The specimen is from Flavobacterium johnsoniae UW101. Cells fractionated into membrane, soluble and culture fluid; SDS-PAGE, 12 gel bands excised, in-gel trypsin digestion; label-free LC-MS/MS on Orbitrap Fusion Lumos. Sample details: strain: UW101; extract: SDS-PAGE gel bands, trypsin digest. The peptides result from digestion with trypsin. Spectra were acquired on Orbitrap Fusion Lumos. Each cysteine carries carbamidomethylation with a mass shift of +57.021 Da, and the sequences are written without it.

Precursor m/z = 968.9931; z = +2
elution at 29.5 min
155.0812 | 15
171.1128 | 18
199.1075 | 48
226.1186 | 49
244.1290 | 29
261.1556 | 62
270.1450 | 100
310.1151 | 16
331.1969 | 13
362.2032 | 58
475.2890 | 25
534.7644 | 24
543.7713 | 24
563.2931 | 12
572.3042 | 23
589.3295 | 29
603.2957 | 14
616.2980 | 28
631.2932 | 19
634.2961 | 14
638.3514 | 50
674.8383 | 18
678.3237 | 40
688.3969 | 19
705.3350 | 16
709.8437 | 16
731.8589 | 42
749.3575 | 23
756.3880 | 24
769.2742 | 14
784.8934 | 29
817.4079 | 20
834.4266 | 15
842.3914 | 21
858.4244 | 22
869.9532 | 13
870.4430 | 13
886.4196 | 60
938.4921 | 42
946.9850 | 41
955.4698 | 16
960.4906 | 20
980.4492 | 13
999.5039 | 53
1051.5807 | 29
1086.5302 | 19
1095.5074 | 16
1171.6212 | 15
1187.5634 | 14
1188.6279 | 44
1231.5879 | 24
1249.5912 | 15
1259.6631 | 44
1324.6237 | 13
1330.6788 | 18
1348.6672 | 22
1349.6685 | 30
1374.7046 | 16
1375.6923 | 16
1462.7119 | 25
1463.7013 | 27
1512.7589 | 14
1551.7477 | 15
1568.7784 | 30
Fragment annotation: y2 (261.1556); y3 (362.2032); y4 (475.2890); y5 (589.3295); y6 (688.3969); y8 (938.4921); y9 (1051.5807); y10 (1188.6279); y11 (1259.6631); y12 (1374.7046); y13(2+) (756.3880); y14 (1568.7784); y14(2+) (784.8934); y15(2+) (834.4266); y16(2+) (869.9532); b2 (199.1075); b3 (270.1450); b6 (563.2931); b7 (678.3237); b8 (749.3575); b9 (886.4196); b10 (999.5039); b11 (1086.5302); b11(2+) (543.7713); b12 (1249.5912); b13 (1348.6672); b13(2+) (674.8383); b14 (1462.7119); b14(2+) (731.8589); y2-NH3 (244.1290); y5-NH3 (572.3042); y10-NH3 (1171.6212); y14-NH3 (1551.7477); b11-H2O(2+) (534.7644); b12-H2O (1231.5879); b12-H2O(2+) (616.2980); a2 (171.1128); a9 (858.4244); precursor-NH3(2+) (960.4906); internal GHD (310.1151); b13 iso1 (1349.6685)
Proposed peptide: (+26)-TAAVGHDAHISYVNLTNK
Est. probability: 0.60